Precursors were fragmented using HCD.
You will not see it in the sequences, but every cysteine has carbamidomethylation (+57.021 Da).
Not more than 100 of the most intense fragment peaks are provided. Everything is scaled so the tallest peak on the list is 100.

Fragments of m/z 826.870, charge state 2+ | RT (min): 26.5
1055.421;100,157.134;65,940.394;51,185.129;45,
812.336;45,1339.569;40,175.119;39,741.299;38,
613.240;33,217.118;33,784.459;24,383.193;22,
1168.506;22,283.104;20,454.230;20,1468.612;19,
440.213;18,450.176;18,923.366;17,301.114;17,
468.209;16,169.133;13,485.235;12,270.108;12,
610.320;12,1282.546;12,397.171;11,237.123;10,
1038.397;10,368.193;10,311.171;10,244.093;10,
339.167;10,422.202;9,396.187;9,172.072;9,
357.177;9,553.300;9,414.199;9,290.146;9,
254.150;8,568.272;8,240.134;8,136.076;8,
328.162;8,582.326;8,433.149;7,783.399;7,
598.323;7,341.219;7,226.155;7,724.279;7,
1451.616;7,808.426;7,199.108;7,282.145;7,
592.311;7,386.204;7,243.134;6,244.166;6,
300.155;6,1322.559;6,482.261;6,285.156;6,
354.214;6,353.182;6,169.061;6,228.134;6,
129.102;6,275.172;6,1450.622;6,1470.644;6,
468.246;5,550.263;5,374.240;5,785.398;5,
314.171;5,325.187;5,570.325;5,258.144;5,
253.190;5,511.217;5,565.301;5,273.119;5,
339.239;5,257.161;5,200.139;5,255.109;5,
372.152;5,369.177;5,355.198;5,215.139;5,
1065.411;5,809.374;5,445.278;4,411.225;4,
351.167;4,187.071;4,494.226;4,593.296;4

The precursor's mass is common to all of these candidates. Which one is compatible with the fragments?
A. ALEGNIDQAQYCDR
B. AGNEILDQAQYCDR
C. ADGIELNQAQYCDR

A - ALEGNIDQAQYCDR. b and y ions matched: 16 for A, 12 for B and 10 for C.

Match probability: 99%
Interpreted peaks:
136.076 Imm-Y
157.134 a2
169.061 int(EG-H2O)
172.072 int(GN)
175.119 y1
185.129 b2
187.071 int(EG)
200.139 int(NI-CO)
215.139 int(LE-CO)
228.134 int(NI)
243.134 int(LE)
244.093 int(DQ)
273.119 y2-NH3
282.145 int(LEG-H2O)
283.104 int(EGN-H2O)
285.156 int(GNI)
290.146 y2
300.155 int(LEG)
301.114 int(EGN)
314.171 b3
328.162 int(QAQ)
353.182 b4-H2O
357.177 int(IDQ)
414.199 int(LEGN)
433.149 y3-NH3
450.176 y3
468.209 b5-NH3
485.235 b5
570.325 a6
598.323 b6
613.240 y4
724.279 y5-NH3
741.299 y5
812.336 y6
923.366 y7-NH3
940.394 y7
1038.397 y8-NH3
1055.421 y8
1168.506 y9
1282.546 y10
1339.569 y11
1468.612 y12